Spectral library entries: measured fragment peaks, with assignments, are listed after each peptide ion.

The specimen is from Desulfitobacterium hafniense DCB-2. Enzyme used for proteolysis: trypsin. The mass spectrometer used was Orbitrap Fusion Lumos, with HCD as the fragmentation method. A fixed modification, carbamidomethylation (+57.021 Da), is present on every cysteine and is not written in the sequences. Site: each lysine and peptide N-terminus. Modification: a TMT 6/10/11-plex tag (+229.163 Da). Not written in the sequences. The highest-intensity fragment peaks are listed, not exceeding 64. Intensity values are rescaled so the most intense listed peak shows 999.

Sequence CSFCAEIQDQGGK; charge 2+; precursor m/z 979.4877
230.1717 [999] tag ion
984.4188 [899] b6
618.3823 [442] y4
784.3380 [344] b4
390.2041 [336] b1
178.2537 [314]
855.3759 [313] b5
756.3428 [298] a4
490.3229 [279] y3
362.2090 [272] a1
477.2372 [269] b2
1340.5897 [237] b9
733.4109 [227] y5
601.3550 [218] y4-NH3
861.4693 [214] y6
1097.5038 [201] b7
376.2789 [199] y1
624.3072 [195] b3
433.3009 [193] y2
974.5540 [182] y7
956.4242 [181] a6
596.3116 [173] a3
1103.5981 [167] y8
449.2426 [119] a2
827.3805 [92] a5
188.1608 [91]
1334.6642 [90] y10
1174.6364 [88] y9
173.1508 [85]
844.4434 [85] y6-NH3
1225.5625 [77] b8
230.1778 [71]
693.3284 [65]
1069.5066 [65] a7
361.1202 [64] internal CAE
186.1543 [58]
764.3655 [51]
395.1413 [50] internal SFC
843.4571 [48] y6-H2O
600.3724 [48] y4-H2O
176.1612 [47]
110.0720 [42]
956.5354 [42] y7-H2O
1468.6553 [40] b10
459.2250 [40] b2-H2O
1085.5824 [38] y8-H2O
175.1574 [38]
188.1670 [38]
1803.8424 [38]
271.0800 [37]
1800.8342 [37]
1863.5825 [37]
893.4044 [37]
933.9803 [36]
232.0763 [35] internal CA
970.4807 [33] parent-H2O 2+
1114.5363 [33]
1641.6910 [32]
1317.6378 [31] y10-NH3
641.3325 [30]
1543.4247 [30]
906.9614 [30]
386.2261 [30]
1823.7852 [29]
Match probability: 99%

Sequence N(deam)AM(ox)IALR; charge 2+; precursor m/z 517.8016
485.8022 [999] parent-CH4SO 2+
626.4035 [329] y6-CH4SO
345.2004 [305] b1
175.1205 [235] y1
230.1723 [140] tag ion
683.3984 [131] b5-CH4SO
812.4688 [121]
248.1830 [102]
557.3548 [101]
815.4789 [97]
457.7707 [96]
558.3508 [92]
414.2496 [83]
612.3608 [79] b4-CH4SO
273.2149 [73]
499.2760 [63] b3-CH4SO
158.0939 [56] y1-NH3
741.4311 [54]
271.1789 [52] y2-NH3
317.2053 [45] a1
416.2381 [45] b2
510.2899 [44]
563.2749 [39] b3
343.2244 [36]
300.1694 [36]
796.4836 [34] b6-CH4SO
695.4257 [32]
713.4454 [32]
342.2167 [29] y3-NH3
584.3663 [28]
676.3594 [28] b4
343.2575 [28]
747.3967 [27] b5
178.2530 [27]
110.0723 [26]
472.3285 [26] y4
268.1681 [24]
690.4025 [23] y6
315.2623 [22]
444.2590 [21]
655.4030 [20]
768.4869 [19]
376.2793 [19]
652.3830 [19]
359.2434 [19] y3
229.1315 [18]
795.4433 [17]
798.4512 [17]
476.7968 [17]
116.0717 [17]
628.4281 [16]
339.2057 [16]
857.5001 [16]
288.2056 [16] y2
472.2899 [15]
455.3016 [15] y4-NH3
112.0880 [14] immonium R-NH3
724.4053 [14]
877.4669 [14]
527.3349 [14]
188.1613 [14]
598.3721 [14]
442.3267 [14]
656.4234 [14]
Match probability: 99%

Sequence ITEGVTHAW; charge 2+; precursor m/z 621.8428
110.0723 [999] immonium H
830.4890 [995] b6
729.4409 [710] b5
630.3717 [630] b4
812.4785 [511] b6-H2O
701.4457 [298] a5
786.4624 [208]
573.3500 [199] b3
230.1723 [184] tag ion
343.2578 [166] b1
209.1052 [150] internal HA
484.2787 [141] b7 2+
802.4940 [119] a6
205.0990 [103] y1
239.1161 [91] internal TH
315.2625 [90] a1
444.3065 [88] b2
188.0723 [86]
470.2813 [76]
475.2735 [72] b7-H2O 2+
415.7488 [72]
211.1209 [68] internal TH-CO
413.1971 [66] y3
181.1101 [61] internal HA-CO
276.1369 [59] y2
519.7979 [44] b8 2+
461.2758 [44]
786.5016 [42]
310.1539 [42] internal THA
545.3550 [42] a3
167.0943 [35]
156.0782 [31]
227.1160 [31]
528.8031 [30]
406.7434 [27]
193.1102 [25]
462.2654 [24]
485.3334 [23]
448.2679 [21]
195.0895 [21]
159.0932 [20] immonium W
746.4666 [20]
939.5547 [20] a7
602.3768 [19] a4
514.2455 [19] y4
967.5485 [19] b7
376.2795 [18]
372.2486 [17]
110.0750 [17]
222.0894 [16]
453.2785 [15]
555.3391 [15] b3-H2O
221.1054 [15] internal TH-H2O
612.3613 [14] b4-H2O
177.1151 [14]
505.8003 [14]
400.2796 [14]
288.1218 [13] internal TEG
248.1166 [13]
395.1864 [13] y3-H2O
426.2953 [12] b2-H2O
173.1512 [12]
166.0627 [11]
315.6895 [11]
Match probability: 99%

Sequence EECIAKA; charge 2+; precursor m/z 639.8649
1120.5901 [999]
230.1715 [952] tag ion
178.2520 [661]
136.0765 [311]
648.2890 [226] b3
447.3152 [213] y2
518.3524 [213] y3
331.2198 [165] a1
376.2776 [159]
1049.5566 [155]
832.4108 [155] b5
272.1730 [147]
359.2144 [142] b1
920.5105 [139] y6
488.2588 [132] b2
761.3733 [130] b4
186.1135 [127]
175.1198 [121]
815.4131 [114]
608.3217 [113]
733.3770 [105] a4
295.1057 [105]
188.1608 [102]
221.0967 [101]
198.0883 [101]
620.2950 [100] a3
176.1605 [98]
704.3806 [93]
460.2617 [90] a2
102.0557 [81] immonium E
110.0721 [71]
631.4347 [69] y4
686.3707 [67]
301.2094 [65]
850.4187 [64]
572.3290 [61]
1061.5189 [61]
787.4179 [60]
242.1149 [59]
1103.5657 [57]
791.4692 [56] y5
714.8997 [56]
330.1615 [56]
607.8522 [53]
684.8417 [51]
289.1894 [50]
200.1412 [49]
312.1325 [46]
214.1084 [46]
555.9516 [45]
171.0778 [44]
908.2005 [44]
1124.5980 [43]
670.3614 [43]
970.9313 [43]
384.2831 [42]
749.4103 [41]
141.0669 [40]
229.1680 [40]
518.0976 [40]
255.4558 [39]
169.0619 [39]
388.2410 [38]
805.4144 [38]
Match probability: 98%

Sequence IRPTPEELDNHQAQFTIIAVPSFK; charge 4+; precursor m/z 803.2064
707.4349 [999] y4
178.2507 [352]
553.9648 [325] b12 3+
697.0333 [305]
610.3810 [304] y3
1045.0460 [275] b16-H2O 2+
697.8838 [264] b10 2+
577.6440 [262] b13 3+
766.4131 [259] b11 2+
827.5251 [253]
640.8611 [205] b9 2+
516.9543 [204]
830.4431 [200] b12 2+
523.3490 [199] y2
626.4482 [192]
865.9624 [184] b13 2+
110.0722 [173] immonium H
929.9905 [169] b14 2+
1280.7129 [169] b9
513.3644 [166]
740.4931 [164]
1152.6674 [157]
230.1720 [156] tag ion
376.2792 [152] y1
1394.7548 [142] b10
620.3303 [128] b14 3+
354.2211 [128] y4 2+
511.2786 [88] b11 3+
752.9157 [88]
178.2573 [85]
544.6327 [84]
877.5446 [84] y6
1054.5479 [82] b16 2+ isotope
752.4156 [82]
806.5031 [81] y5
809.5140 [80]
691.3592 [78]
583.3196 [76]
774.9281 [75]
256.1312 [74]
1036.5337 [73]
400.2793 [72]
660.0239 [67]
1004.0308 [66] b15 2+ isotope
669.3535 [63] b15 3+
238.1209 [62]
1102.0885 [62] b17-NH3 2+
857.4494 [59] b13-NH3 2+
1052.6052 [56] b7
620.3650 [56]
1038.6243 [53]
915.9943 [53]
1054.0410 [50] b16 2+
1003.5265 [49] b15 2+
816.9468 [48]
571.9697 [48]
200.1048 [47] internal QA
1021.5862 [47]
501.9460 [45]
1124.6740 [44]
614.6544 [44]
568.3220 [42]
185.0936 [42] internal PS
199.1093 [42] internal PT
Match probability: 99%